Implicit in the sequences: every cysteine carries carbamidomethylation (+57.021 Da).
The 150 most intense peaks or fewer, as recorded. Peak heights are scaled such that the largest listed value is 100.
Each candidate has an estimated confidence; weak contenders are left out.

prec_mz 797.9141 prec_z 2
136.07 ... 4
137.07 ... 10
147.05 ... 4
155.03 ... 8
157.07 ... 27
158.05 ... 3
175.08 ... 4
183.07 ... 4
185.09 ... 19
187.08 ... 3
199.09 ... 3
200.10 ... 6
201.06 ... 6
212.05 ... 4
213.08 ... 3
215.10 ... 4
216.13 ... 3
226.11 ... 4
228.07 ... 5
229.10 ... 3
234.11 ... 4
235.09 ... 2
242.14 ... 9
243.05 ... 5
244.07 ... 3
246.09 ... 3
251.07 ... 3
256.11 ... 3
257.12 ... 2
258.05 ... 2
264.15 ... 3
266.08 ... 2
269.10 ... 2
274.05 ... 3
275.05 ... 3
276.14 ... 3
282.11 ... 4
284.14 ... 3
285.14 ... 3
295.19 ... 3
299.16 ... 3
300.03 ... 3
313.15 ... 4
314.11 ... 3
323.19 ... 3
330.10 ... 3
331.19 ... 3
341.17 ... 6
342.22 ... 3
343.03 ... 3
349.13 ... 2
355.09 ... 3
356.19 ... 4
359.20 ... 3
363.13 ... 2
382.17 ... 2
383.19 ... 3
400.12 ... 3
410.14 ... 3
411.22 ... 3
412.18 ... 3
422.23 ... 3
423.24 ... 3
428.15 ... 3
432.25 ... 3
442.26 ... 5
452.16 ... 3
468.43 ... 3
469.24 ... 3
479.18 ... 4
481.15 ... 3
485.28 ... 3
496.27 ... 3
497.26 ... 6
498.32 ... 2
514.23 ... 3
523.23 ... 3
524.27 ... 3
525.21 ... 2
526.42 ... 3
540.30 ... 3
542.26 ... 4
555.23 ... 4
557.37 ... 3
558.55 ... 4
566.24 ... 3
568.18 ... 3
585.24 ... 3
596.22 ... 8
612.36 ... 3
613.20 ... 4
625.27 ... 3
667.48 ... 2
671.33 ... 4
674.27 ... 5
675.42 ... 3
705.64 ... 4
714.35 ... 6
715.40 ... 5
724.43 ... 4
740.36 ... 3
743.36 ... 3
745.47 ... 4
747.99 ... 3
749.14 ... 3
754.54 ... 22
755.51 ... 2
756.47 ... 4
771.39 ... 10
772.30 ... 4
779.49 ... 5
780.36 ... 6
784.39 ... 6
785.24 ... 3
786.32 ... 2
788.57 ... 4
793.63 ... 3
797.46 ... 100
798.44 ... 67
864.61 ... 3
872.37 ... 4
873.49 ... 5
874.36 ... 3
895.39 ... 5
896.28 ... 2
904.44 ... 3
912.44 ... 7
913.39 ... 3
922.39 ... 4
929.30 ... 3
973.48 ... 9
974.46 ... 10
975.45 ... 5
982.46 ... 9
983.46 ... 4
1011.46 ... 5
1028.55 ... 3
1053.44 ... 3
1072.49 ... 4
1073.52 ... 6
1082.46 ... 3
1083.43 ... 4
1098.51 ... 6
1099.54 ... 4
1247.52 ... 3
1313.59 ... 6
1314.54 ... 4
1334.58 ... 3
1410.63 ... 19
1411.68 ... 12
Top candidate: SPPSQSVQLNDSLSK(+8) (0.99)
PTMs: a heavy SILAC label on K15; Molecular formula: C60[13C]6H111N17[15N]2O26; Calculated monoisotopic mass: 1593.8090 Da; Mass error: +2.9 ppm; Matched intensity: 27%; Bond coverage: 12 of 14; Neutral mass: 1593.814 Da
Annotated peaks:
| m/z | ion |
|---|---|
| 155.03 | y1 |
| 242.14 | y2 |
| 442.26 | y4 |
| 557.37 | y5 |
| 671.33 | y6 |
| 784.39 | y7 |
| 912.44 | y8 |
| 1011.46 | y9 |
| 1098.51 | y10 |
| 1313.59 | y12 |
| 1410.63 | y13 |
| 754.54 | y14²⁺ |
| 185.09 | b2 |
| 282.11 | b3 |
| 497.26 | b5 |
| 137.07 | y1-H2O |
| 895.39 | y8-NH3 |
| 264.15 | b3-H2O |
| 479.18 | b5-H2O |
| 566.24 | b6-H2O |
| 157.07 | a2 |
| 341.17 | a4 |
| 498.32 | b5 iso1 |
| 785.24 | y7 iso1 |
| 896.28 | y8-NH3 iso1 |
| 913.39 | y8 iso1 |
| 1099.54 | y10 iso1 |
| 1314.54 | y12 iso1 |
| 1411.68 | y13 iso1 |

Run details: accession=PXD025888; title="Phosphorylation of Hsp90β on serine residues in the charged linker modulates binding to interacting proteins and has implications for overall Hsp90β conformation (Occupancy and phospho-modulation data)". The sample analysed here came from Homo sapiens. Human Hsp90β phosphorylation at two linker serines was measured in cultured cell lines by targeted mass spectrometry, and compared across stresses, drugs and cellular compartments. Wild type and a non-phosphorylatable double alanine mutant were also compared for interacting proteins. MS/MS acquired on Orbitrap Fusion. The fragment scans are low resolution (about ±0.5 m/z).